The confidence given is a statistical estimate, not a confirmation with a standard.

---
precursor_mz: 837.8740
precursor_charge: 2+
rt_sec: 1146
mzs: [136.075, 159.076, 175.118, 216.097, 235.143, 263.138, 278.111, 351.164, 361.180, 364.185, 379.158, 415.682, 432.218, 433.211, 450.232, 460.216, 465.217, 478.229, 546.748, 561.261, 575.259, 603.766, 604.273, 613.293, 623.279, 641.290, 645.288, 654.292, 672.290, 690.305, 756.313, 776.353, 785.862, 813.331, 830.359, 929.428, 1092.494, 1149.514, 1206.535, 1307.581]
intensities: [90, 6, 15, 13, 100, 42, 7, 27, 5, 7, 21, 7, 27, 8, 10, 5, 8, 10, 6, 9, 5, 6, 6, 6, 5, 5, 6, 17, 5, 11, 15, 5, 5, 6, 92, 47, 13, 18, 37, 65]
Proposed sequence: none found

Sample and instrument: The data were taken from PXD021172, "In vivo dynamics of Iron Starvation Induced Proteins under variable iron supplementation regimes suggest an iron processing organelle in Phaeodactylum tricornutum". Origin (species): Phaeodactylum tricornutum. The sample: material: cells. The sample was digested using trypsin. Instrument used: Q Exactive Plus.